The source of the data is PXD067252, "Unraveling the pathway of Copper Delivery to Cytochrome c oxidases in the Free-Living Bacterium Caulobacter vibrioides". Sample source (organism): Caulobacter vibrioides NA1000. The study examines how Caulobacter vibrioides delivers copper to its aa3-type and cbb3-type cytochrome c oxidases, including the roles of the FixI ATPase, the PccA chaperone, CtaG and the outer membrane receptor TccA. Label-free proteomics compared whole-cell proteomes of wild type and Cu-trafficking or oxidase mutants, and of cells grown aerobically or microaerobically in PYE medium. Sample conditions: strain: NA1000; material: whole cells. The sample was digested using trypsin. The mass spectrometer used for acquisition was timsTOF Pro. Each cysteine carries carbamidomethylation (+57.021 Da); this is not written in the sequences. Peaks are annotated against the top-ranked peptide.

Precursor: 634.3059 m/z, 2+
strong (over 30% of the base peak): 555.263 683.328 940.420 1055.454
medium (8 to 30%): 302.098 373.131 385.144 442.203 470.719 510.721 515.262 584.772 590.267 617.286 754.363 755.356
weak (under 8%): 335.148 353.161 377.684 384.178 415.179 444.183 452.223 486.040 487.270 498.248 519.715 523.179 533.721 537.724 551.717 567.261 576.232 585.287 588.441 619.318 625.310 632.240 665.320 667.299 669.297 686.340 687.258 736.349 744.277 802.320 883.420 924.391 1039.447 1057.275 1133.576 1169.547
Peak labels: y4 (555.263); y5 (683.328); b6 (585.287); y5-CH4SO (619.318); y6-NH3++ (384.178)
Proposed peptide: SDLPATQFNM(+15.99)K
Est. probability: 60%
Not ruled out: other, 40%
Precursor neutral mass: 1266.597 Da